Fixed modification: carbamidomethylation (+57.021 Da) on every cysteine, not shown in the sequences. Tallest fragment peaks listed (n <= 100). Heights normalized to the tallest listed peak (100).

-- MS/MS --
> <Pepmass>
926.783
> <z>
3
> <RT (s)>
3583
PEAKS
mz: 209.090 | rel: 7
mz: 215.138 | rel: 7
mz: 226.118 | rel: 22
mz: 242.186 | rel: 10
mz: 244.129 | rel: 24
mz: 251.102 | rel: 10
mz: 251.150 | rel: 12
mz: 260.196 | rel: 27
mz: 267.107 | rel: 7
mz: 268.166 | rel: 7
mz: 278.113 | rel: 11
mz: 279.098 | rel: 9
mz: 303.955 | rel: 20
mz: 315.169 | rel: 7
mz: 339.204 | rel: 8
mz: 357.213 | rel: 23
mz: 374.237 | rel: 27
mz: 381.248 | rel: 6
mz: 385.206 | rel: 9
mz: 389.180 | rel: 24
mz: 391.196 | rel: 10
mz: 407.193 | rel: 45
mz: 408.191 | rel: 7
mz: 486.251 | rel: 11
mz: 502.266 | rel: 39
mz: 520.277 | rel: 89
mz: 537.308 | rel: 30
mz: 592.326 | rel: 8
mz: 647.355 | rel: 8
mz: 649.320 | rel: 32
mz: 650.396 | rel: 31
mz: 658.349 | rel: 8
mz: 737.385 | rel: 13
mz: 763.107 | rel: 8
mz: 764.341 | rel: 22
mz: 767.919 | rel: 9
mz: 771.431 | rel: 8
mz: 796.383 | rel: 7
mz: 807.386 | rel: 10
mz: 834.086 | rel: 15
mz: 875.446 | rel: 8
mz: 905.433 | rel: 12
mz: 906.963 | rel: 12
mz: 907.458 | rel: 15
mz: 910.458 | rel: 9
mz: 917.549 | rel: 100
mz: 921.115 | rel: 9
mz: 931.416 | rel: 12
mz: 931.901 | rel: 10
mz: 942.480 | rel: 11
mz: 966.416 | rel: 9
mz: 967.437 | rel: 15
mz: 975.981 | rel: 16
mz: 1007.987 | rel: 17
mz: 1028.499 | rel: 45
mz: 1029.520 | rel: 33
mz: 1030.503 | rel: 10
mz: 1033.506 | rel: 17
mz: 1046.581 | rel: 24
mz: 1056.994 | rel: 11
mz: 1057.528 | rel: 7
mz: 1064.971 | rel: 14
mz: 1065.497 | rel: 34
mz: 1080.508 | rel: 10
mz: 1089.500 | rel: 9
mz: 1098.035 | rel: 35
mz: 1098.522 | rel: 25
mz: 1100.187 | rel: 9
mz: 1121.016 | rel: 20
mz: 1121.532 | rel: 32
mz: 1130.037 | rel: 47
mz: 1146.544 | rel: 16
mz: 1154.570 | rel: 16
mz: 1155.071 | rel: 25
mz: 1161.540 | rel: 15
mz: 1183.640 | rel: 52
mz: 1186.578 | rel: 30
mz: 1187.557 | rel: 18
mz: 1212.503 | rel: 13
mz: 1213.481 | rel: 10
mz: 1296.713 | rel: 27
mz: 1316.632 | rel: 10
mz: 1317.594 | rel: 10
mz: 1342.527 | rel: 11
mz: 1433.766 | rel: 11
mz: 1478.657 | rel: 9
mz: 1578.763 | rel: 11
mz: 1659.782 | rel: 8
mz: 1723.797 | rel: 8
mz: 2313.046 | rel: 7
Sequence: YDKIEDMAMM(ox)THLHEPAVLYNLK
Confidence: low
Next best: YDKIEDMAM(ox)MTHLHEPAVLYNLK (low)
Observed mass: 2777.327 Da
Assigned peaks (best match):
242.19,y2-H2O
244.13,DK internal
251.10,a2
251.15,HL internal
260.20,y2
267.11,HE internal
268.17,PAV internal
278.11,YN internal
279.10,b2
357.21,y3-NH3
374.24,y3
381.25,PAVL internal
389.18,b3-H2O
391.20,LYN internal
407.19,b3
502.27,b4-H2O
520.28,b4
537.31,y4
592.33,y10²⁺
649.32,b5
650.40,y5
764.34,b6
767.92,y13²⁺
834.09,y21³⁺
906.96,y15²⁺
907.46,y15²⁺ iso1
917.55,y8
921.12,precursor-NH3³⁺
931.42,b15²⁺
942.48,y16²⁺
966.42,b8
1007.99,y17²⁺
1046.58,y9
1056.99,y18-NH3²⁺
1064.97,b18²⁺
1065.50,y18²⁺
1098.04,y19-CH4SO²⁺
1121.02,y19-H2O²⁺
1121.53,b19²⁺
1130.04,y19²⁺
1154.57,y20-CH4SO²⁺
1155.07,y20-CH4SO²⁺ iso1
1183.64,y10
1186.58,y20²⁺
1296.71,y11
1316.63,b22²⁺
1433.77,y12

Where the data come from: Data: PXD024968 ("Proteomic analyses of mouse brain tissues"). The biological material was derived from Mus musculus. Digestion of the proteins employed trypsin. Data were collected with HCD fragmentation on Q Exactive HF.